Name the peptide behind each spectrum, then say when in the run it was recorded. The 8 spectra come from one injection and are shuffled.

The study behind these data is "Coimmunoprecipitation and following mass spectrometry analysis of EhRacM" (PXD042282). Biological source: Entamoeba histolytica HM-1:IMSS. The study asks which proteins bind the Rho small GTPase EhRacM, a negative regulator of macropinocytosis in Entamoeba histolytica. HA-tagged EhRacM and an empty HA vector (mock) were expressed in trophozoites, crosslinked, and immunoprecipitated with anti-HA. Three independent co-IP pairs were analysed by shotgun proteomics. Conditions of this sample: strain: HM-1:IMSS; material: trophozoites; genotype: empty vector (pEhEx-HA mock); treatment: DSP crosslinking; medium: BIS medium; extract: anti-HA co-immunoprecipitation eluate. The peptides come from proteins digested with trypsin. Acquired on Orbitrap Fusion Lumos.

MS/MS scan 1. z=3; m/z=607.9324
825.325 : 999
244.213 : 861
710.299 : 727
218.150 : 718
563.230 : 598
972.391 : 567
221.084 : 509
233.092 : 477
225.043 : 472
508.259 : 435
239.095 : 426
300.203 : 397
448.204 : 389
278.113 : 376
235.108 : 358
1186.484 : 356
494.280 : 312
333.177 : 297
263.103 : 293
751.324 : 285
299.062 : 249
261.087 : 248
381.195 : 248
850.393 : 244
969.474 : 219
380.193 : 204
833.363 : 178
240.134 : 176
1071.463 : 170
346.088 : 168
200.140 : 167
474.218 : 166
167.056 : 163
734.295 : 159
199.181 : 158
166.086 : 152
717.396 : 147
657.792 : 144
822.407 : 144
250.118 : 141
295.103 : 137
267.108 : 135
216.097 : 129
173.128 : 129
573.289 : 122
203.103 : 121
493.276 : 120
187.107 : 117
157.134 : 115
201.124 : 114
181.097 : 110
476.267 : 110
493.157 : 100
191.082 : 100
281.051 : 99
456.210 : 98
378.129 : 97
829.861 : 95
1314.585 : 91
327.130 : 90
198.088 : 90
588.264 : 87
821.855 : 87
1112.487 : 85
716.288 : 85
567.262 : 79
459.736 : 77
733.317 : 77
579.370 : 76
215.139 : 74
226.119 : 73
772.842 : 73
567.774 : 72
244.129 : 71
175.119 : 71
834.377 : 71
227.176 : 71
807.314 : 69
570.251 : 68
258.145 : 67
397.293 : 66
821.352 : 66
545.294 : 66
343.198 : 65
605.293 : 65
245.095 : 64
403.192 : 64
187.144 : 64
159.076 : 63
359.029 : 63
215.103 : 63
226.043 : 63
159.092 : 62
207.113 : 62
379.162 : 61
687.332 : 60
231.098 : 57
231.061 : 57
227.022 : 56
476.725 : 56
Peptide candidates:
- YNTEKDVFDFDDDAK (99%)
Fragment annotation: 200.140 y2-H2O; 201.124 y2-NH3; 218.150 y2; 250.118 a2; 261.087 b2-NH3; 278.113 b2; 333.177 y3; 343.198 internal KDV; 346.088 internal DDD; 378.129 internal DFD; 379.162 b3; 448.204 y4; 474.218 internal TEKD; 493.157 internal DFDD; 563.230 y5; 657.792 y11++; 710.299 y6; 733.317 b6-H2O; 734.295 b6-NH3; 751.324 b6; 772.842 y13++; 807.314 y7-H2O; 821.352 y14-NH3++; 821.855 y14-NH3++ M+1; 825.325 y7; 829.861 y14++; 833.363 b7-NH3; 850.393 b7; 972.391 y8; 1071.463 y9; 1112.487 b9; 1186.484 y10; 1314.585 y11
Eluted at 58.0 min

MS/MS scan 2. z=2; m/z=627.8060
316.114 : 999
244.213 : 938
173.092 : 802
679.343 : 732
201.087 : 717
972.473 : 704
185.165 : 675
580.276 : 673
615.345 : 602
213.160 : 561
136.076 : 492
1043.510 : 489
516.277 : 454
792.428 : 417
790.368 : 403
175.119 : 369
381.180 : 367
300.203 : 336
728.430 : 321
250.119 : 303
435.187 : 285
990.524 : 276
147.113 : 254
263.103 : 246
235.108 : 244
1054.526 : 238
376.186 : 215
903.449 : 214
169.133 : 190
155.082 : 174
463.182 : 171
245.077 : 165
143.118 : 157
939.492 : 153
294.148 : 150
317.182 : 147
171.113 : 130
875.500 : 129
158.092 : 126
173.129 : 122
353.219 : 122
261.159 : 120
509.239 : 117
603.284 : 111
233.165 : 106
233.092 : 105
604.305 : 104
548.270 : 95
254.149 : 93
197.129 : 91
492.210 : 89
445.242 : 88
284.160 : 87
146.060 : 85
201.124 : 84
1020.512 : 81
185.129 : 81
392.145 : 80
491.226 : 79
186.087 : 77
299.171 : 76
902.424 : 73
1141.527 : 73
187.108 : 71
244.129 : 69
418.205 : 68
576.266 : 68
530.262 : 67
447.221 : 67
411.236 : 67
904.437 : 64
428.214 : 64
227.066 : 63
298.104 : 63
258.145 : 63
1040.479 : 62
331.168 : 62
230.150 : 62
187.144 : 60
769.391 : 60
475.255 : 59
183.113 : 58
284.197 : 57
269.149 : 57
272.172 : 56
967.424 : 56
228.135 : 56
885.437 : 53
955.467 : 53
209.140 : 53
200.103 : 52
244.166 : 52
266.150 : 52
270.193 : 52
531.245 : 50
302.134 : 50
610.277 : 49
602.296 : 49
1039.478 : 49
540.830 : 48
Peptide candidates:
- AEDFLVAQSM[Oxidation]K (99%)
Fragment annotation: 147.113 y1; 173.092 a2; 201.087 b2; 230.150 y2-CH4SO; 284.197 internal LVA; 294.148 y2; 298.104 b3-H2O; 299.171 internal VAQ; 316.114 b3; 317.182 y3-CH4SO; 331.168 y6-H2O++; 376.186 internal DFL; 381.180 y3; 392.145 internal EDF; 435.187 a4; 445.242 y4-CH4SO; 463.182 b4; 475.255 internal DFLV; 491.226 y4-H2O; 492.210 y4-NH3; 509.239 y4; 516.277 y5-CH4SO; 548.270 a5; 576.266 b5; 580.276 y5; 615.345 y6-CH4SO; 679.343 y6; 728.430 y7-CH4SO; 792.428 y7; 875.500 y8-CH4SO; 939.492 y8; 990.524 y9-CH4SO; 1054.526 y9
Eluted at 49.4 min

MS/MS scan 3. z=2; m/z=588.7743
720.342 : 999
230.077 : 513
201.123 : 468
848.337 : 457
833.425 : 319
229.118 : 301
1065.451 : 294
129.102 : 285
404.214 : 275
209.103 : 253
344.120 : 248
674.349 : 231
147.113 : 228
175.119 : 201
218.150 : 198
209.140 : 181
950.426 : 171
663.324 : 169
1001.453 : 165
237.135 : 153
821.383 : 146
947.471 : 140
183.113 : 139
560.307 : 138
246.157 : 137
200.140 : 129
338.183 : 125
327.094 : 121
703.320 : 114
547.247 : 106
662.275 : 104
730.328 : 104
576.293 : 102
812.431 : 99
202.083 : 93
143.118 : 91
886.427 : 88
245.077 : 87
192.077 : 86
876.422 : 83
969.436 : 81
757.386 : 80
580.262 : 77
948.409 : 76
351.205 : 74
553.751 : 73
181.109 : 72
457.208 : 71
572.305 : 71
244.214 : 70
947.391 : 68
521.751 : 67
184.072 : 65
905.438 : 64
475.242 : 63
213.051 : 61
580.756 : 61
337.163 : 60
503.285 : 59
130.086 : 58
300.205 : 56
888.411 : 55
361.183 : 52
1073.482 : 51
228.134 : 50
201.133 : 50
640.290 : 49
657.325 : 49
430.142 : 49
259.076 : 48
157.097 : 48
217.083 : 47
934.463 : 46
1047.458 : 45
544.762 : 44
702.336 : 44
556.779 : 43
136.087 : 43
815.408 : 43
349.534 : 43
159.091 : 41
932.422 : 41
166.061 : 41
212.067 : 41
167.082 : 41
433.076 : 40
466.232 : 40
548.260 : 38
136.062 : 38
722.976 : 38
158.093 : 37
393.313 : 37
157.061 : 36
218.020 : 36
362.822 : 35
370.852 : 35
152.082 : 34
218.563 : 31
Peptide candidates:
- NDNLGSTHYR (99%)
Fragment annotation: 158.093 y1-NH3; 175.119 y1; 202.083 a2; 212.067 b2-H2O; 213.051 b2-NH3; 230.077 b2; 327.094 b3-NH3; 338.183 y2; 344.120 b3; 457.208 b4; 475.242 y3; 576.293 y4; 580.262 precursor-NH3++; 663.324 y5; 702.336 y6-H2O; 703.320 y6-NH3; 720.342 y6; 815.408 y7-H2O; 833.425 y7; 947.471 y8
Probable second peptide in the scan: IDEM[Oxidation]NGVGEAK, 2+, precursor 589.77. Ions: 147.113 y1; 218.150 y2; 229.118 b2; 404.214 y4; 503.285 y5; 560.307 y6; 674.349 y7; 821.383 y8; 950.426 y9; 1065.451 y10
Eluted at 25.2 min

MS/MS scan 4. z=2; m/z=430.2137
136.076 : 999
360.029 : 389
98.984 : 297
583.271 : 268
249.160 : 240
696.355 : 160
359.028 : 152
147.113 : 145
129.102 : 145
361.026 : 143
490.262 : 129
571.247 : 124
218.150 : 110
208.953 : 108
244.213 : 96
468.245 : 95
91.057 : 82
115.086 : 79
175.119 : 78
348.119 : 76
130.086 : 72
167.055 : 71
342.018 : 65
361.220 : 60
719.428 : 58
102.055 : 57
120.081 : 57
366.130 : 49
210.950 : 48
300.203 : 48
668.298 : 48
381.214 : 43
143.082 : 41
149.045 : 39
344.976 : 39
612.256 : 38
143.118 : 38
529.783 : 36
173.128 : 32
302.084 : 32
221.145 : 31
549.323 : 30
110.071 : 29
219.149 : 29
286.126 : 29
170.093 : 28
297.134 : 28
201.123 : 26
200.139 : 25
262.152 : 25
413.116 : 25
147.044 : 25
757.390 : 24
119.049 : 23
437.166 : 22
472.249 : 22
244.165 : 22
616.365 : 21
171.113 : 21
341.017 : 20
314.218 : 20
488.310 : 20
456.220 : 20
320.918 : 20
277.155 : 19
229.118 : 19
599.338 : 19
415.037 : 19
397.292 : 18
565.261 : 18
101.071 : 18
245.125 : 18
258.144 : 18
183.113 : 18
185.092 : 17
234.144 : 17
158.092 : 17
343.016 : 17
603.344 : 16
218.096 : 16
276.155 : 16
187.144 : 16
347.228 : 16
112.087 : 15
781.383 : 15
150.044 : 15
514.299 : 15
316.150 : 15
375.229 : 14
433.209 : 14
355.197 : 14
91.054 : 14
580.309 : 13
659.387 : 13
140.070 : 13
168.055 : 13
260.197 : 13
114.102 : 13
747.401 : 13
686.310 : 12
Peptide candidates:
- YLDSYAK (99%)
Fragment annotation: 129.102 y1-H2O; 130.086 y1-NH3; 136.076 immonium Y; 147.113 y1; 200.139 y2-H2O; 201.123 y2-NH3; 218.150 y2; 249.160 a2; 277.155 b2; 316.150 internal LDS; 348.119 internal DSY-H2O; 366.130 internal DSY; 381.214 y3; 437.166 internal DSYA; 468.245 y4; 565.261 y5-H2O; 583.271 y5; 696.355 y6
Probable second peptide in the scan: ETSRDPLEVSR, 3+, precursor 430.22. Ions: 175.119 y1; 262.152 y2; 361.220 y3; 490.262 y4; 603.344 y5; 686.310 b6
Eluted at 34.7 min

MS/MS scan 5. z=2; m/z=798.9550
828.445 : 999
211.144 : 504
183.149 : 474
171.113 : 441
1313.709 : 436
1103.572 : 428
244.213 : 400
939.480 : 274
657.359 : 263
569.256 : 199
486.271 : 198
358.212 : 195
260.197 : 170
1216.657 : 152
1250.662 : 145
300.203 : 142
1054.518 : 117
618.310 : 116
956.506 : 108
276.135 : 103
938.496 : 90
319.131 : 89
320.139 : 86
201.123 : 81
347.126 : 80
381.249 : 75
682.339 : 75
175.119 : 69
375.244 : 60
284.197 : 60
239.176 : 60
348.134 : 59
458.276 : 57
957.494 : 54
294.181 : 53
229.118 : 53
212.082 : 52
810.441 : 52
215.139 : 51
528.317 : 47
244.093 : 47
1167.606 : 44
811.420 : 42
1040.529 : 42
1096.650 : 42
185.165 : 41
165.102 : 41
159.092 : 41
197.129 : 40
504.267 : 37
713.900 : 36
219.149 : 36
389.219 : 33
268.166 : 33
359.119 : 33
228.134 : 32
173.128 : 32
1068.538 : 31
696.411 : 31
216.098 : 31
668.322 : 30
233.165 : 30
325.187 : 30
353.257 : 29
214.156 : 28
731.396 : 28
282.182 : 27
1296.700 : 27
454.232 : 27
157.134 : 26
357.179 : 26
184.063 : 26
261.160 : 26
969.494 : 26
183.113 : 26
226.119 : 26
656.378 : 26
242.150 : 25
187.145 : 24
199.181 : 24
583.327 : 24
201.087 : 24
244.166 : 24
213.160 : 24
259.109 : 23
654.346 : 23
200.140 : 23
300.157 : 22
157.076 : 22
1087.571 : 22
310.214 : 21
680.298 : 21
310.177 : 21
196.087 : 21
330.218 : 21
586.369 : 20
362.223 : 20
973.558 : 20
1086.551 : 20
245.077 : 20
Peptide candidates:
- VALPLFQPINEDIK (99%)
Fragment annotation: 171.113 b2; 183.149 internal LP-CO; 200.140 internal IN-CO; 201.123 internal DI-CO; 211.144 internal LP; 216.098 internal NE-CO; 226.119 internal QP; 228.134 internal IN; 229.118 internal DI; 233.165 internal LF-CO; 244.093 internal NE; 245.077 internal ED; 260.197 y2; 261.160 internal LF; 276.135 internal FQ; 282.182 internal ALP; 284.197 b3; 325.187 internal PIN; 353.257 a4; 357.179 internal INE; 358.212 internal PLF; 359.119 internal NED; 381.249 b4; 389.219 internal LFQ; 454.232 internal PINE; 486.271 internal PLFQ; 504.267 y4; 569.256 internal PINED; 583.327 internal PLFQP; 618.310 y5; 657.359 y11++; 682.339 internal PINEDI; 696.411 internal PLFQPI; 713.900 y12++; 731.396 y6; 810.441 y7-H2O; 811.420 y7-NH3; 828.445 y7; 938.496 y8-H2O; 939.480 y8-NH3; 956.506 y8; 1086.551 y9-NH3; 1103.572 y9; 1216.657 y10; 1313.709 y11
Eluted at 80.3 min

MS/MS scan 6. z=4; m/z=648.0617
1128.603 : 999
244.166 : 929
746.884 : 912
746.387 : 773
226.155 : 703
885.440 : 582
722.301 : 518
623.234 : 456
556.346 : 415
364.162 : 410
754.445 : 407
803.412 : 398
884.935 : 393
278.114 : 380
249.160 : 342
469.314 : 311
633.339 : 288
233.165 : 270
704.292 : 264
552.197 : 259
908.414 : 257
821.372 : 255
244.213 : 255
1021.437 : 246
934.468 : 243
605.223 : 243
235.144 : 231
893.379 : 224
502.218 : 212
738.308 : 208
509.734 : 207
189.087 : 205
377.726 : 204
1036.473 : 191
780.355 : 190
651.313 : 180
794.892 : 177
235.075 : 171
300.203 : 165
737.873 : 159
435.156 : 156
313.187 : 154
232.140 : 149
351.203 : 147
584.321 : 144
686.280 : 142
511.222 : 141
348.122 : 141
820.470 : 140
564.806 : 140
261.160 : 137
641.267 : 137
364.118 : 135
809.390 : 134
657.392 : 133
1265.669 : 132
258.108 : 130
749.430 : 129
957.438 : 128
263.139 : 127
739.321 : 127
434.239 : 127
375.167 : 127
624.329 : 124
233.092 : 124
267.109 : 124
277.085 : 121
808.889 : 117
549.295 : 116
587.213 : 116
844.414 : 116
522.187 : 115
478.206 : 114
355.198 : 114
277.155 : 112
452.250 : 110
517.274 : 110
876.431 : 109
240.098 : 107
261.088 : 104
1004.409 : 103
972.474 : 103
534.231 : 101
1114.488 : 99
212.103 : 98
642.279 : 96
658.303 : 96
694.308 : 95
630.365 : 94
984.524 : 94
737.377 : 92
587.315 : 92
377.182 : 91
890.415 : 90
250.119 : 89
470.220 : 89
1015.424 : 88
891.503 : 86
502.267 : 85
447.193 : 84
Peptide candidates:
- TSSM[Oxidation]EAVVYNPEHPYNPTSPKPK (99%)
Fragment annotation: 189.087 b2; 212.103 internal NP; 226.155 y2-H2O; 235.075 internal SM[Oxidation]; 235.144 internal VY-CO; 244.166 y2; 250.119 internal YN-CO; 258.108 b3-H2O; 263.139 internal VY; 267.109 internal EH; 277.085 internal M[Oxidation]E; 278.114 internal YN; 313.187 internal SPK; 348.122 internal M[Oxidation]EA; 364.118 internal SM[Oxidation]E; 364.162 internal PEH; 375.167 internal YNP; 377.182 internal VYN; 377.726 y7++; 435.156 internal SM[Oxidation]EA; 447.193 internal M[Oxidation]EAV; 469.314 y4; 478.206 internal NPEH; 552.197 b5; 556.346 y5; 564.806 y10++; 605.223 b6-H2O; 623.234 b6; 624.329 y11-H2O++; 633.339 y11++; 657.392 y6; 658.303 b7-CH4SO; 694.308 a7; 704.292 b7-H2O; 722.301 b7; 737.377 y13-H2O++; 737.873 y13-NH3++; 746.387 y13++; 746.884 y13++ M+1; 754.445 y7; 794.892 y14-NH3++; 803.412 y14++; 821.372 b8; 876.431 y15-NH3++; 884.935 y15++; 885.440 y15++ M+1; 934.468 y16++; 1128.603 y10; 1265.669 y11
Eluted at 42.3 min

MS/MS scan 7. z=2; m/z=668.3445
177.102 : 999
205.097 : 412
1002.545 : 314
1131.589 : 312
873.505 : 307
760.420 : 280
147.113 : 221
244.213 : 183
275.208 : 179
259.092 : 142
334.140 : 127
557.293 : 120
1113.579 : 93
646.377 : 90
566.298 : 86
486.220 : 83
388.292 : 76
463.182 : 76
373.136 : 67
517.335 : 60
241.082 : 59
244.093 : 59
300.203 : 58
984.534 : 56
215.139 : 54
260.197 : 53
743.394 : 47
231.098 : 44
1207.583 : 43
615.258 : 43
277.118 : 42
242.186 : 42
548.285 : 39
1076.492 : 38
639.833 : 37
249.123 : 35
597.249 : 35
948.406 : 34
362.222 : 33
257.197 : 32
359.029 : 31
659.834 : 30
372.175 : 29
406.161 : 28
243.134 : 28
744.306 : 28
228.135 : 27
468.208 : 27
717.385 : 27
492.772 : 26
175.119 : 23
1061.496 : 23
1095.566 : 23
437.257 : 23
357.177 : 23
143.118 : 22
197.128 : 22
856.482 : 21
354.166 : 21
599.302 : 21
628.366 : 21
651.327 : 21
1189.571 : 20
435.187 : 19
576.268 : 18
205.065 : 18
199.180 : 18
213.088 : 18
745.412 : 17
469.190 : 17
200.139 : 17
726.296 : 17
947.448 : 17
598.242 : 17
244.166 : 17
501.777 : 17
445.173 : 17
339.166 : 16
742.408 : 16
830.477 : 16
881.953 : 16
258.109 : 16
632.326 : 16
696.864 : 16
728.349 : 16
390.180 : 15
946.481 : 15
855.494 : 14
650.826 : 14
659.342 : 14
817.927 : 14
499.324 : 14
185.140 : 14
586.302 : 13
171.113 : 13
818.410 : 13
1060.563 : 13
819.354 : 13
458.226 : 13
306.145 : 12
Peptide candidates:
- GFEELNEEIKK (99%)
Fragment annotation: 147.113 y1; 177.102 a2; 200.139 internal LN-CO; 205.097 b2; 215.139 internal EL-CO; 228.135 internal LN; 231.098 internal EE-CO; 241.082 internal EE-H2O; 242.186 internal IK; 243.134 internal EL; 244.093 internal NE; 249.123 internal FE-CO; 257.197 y2-H2O; 259.092 internal EE; 275.208 y2; 277.118 internal FE; 306.145 a3; 334.140 b3; 339.166 internal ELN-H2O; 354.166 internal EEL-H2O; 357.177 internal ELN; 372.175 internal EEL; 373.136 internal NEE; 388.292 y3; 406.161 internal FEE; 435.187 a4; 437.257 y7++; 445.173 b4-H2O; 463.182 b4; 486.220 internal EELN; 492.772 y8-H2O++; 499.324 y4-H2O; 501.777 y8++; 517.335 y4; 557.293 y9-H2O++; 566.298 y9++; 576.268 b5; 628.366 y5-H2O; 639.833 y10++; 646.377 y5; 659.342 precursor-H2O++; 659.834 precursor-NH3++; 742.408 y6-H2O; 743.394 y6-NH3; 760.420 y6; 819.354 b7; 855.494 y7-H2O; 856.482 y7-NH3; 873.505 y7; 984.534 y8-H2O; 1002.545 y8; 1113.579 y9-H2O; 1131.589 y9; 1189.571 b10
Eluted at 48.2 min

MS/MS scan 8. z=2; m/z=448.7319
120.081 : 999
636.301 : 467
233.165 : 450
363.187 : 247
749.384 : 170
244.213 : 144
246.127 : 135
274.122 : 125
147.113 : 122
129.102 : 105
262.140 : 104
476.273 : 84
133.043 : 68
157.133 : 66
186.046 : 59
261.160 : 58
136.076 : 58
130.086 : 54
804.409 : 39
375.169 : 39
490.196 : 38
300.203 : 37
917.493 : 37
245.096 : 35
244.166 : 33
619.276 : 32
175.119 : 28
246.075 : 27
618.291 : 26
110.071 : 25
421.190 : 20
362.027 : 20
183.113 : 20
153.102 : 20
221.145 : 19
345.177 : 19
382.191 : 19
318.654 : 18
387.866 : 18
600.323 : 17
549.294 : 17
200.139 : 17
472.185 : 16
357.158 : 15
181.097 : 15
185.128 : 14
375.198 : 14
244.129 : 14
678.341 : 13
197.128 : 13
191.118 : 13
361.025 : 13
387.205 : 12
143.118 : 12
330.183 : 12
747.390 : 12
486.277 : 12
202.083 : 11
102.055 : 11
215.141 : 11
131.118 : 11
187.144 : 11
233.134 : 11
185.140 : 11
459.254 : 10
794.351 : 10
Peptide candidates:
- FLC[Carbamidomethyl]ITDK (99%)
Fragment annotation: 120.081 immonium F; 129.102 y1-H2O; 130.086 y1-NH3; 133.043 immonium C(cam); 147.113 y1; 187.144 internal IT-CO; 197.128 internal IT-H2O; 215.141 internal IT; 233.165 a2; 244.129 y2-H2O; 246.127 internal LC[Carbamidomethyl]-CO; 261.160 b2; 262.140 y2; 274.122 internal LC[Carbamidomethyl]; 318.654 y5++; 345.177 y3-H2O; 357.158 internal C[Carbamidomethyl]IT-H2O; 363.187 y3; 375.169 internal C[Carbamidomethyl]IT; 375.198 y6++; 387.205 internal LC[Carbamidomethyl]I; 421.190 b3; 476.273 y4; 490.196 internal C[Carbamidomethyl]ITD; 618.291 y5-H2O; 619.276 y5-NH3; 636.301 y5; 749.384 y6
Eluted at 50.1 min